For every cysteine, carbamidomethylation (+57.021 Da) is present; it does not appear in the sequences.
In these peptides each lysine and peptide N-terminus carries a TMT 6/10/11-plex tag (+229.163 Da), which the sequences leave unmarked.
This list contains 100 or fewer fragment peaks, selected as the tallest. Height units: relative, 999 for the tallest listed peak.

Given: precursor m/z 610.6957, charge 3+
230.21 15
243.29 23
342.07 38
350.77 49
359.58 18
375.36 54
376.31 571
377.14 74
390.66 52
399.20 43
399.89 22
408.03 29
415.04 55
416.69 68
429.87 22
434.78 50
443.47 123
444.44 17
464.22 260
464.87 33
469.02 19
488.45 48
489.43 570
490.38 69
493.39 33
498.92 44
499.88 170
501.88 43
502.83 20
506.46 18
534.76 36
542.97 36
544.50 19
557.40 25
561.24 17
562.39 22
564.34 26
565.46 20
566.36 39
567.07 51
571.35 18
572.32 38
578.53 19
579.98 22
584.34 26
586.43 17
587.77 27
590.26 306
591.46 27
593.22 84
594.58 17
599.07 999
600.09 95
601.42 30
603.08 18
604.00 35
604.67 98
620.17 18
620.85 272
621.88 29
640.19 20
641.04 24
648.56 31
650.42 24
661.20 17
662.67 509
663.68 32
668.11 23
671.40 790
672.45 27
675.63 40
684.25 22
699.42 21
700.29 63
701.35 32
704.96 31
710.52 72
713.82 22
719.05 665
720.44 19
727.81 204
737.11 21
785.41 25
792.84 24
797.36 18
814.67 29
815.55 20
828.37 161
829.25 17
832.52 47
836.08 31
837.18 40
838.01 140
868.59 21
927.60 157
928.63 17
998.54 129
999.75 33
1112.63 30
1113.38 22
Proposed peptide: LQDLEVANQTLK
Assignment confidence: secure, 99%
Mods: only the fixed ones
Chemical formula: C75[13C]8H142N18[15N]2O25
Mass error: -0.6 ppm
Intensity explained: 61%
Source protein: Autophagy-related protein 16-1 (Atg16l1, Q8C0J2)
Residues: 152-163
Organism: Mus musculus
Measured neutral mass: 1829.065 Da
Fragment ions:
m/z 376.31: y1
m/z 377.14: y1 iso1
m/z 443.47: y6-H2O++ or a2
m/z 464.22: b6++
m/z 489.43: y2
m/z 490.38: y2 iso1
m/z 499.88: b7++
m/z 501.88: y7++
m/z 566.36: y8++
m/z 590.26: y3
m/z 604.67: precursor-H2O+++
m/z 620.85: b9++
m/z 662.67: b10-H2O++
m/z 671.40: b10++
m/z 699.42: b4
m/z 719.05: b11-H2O++
m/z 727.81: b11++
m/z 828.37: b5
m/z 829.25: b5 iso1
m/z 832.52: y5
m/z 927.60: b6
m/z 928.63: b6 iso1
m/z 998.54: b7
m/z 1112.63: b8

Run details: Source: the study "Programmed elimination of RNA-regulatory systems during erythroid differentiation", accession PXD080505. The study's record names Homo sapiens and Mus musculus. Enzyme: trypsin. Fragmentation type: CID. Fragment masses are of low resolution, good to about 0.5 m/z.